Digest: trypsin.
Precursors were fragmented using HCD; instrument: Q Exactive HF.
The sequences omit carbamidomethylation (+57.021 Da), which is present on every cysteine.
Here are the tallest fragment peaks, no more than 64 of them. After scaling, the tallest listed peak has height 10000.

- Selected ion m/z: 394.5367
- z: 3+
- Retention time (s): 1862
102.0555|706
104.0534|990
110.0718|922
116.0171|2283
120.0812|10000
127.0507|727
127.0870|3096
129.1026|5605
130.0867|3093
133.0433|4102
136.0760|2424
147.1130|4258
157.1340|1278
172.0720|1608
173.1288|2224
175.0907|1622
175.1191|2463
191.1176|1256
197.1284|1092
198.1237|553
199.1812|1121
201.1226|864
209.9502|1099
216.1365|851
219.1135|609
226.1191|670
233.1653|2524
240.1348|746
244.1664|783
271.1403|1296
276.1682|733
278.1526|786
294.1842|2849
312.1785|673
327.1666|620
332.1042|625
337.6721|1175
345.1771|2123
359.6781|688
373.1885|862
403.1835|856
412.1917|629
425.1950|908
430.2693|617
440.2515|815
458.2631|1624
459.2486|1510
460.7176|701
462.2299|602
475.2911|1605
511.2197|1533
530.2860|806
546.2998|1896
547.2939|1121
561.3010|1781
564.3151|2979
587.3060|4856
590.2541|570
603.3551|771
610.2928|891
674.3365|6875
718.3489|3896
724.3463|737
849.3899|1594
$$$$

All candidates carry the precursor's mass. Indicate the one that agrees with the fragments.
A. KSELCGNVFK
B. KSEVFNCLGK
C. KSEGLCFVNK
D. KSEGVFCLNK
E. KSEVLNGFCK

Answer: A (KSELCGNVFK). Counting the matched b and y ions gives 8 for A, 3 for B, 3 for C, 3 for D and 3 for E.

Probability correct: 0.99
Identified fragments: immonium E = 102.0555, immonium F = 120.0812, y1-H2O = 129.1026, y1-NH3 = 130.0867, immonium C(cam) = 133.0433, y1 = 147.1130, y3(2+) = 197.1284, b2-H2O = 198.1237, b2 = 216.1365, int. GNV = 271.1403, y2 = 294.1842, b3-H2O = 327.1666, int. CGN = 332.1042, b3 = 345.1771, a4 = 430.2693, b4-H2O = 440.2515, b4 = 458.2631, y5-NH3 = 547.2939, y5 = 564.3151, y6 = 724.3463